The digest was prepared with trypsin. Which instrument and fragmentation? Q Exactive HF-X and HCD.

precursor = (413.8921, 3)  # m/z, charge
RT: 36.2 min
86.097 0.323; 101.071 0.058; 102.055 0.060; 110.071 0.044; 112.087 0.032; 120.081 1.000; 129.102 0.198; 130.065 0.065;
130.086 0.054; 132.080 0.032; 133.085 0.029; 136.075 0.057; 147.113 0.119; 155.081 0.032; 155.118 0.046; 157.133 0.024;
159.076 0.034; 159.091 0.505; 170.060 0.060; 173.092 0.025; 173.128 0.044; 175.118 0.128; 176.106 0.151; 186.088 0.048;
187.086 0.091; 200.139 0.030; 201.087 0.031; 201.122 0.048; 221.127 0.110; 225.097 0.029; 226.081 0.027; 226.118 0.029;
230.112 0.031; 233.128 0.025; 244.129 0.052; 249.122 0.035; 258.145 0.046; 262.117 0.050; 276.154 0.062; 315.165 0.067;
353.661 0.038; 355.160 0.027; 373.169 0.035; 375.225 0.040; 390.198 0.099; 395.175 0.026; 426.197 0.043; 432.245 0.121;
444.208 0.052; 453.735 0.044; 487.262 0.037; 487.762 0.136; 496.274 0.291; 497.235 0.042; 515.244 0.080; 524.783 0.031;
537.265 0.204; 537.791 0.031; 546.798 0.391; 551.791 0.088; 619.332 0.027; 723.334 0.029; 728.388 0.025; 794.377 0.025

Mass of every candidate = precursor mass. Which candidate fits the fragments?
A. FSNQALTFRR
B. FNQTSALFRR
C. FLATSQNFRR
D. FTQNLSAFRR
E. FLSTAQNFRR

Answer D: FTQNLSAFRR.

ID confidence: 0.99
What each peak is: immonium L/I 86.097, immonium Q 101.071, immonium R-NH3 112.087, immonium F 120.081, internal SA 159.076, internal LS-CO 173.128, y1 175.118, internal LS 201.122, a2 221.127, internal TQ 230.112, b2 249.122, y6++ 375.225, y7++ 432.245, y8-H2O++ 487.262, y8-NH3++ 487.762, y8++ 496.274, y9-H2O++ 537.791, y9++ 546.798, y5-NH3 619.332
Probably mixed in: KDAEAWFNEK (3+, m/z 413.20): y1 147.113, b2 244.129, y2 276.154, b3 315.165, y3 390.198, b4 444.208, b5 515.244, y4 537.265, y6 794.377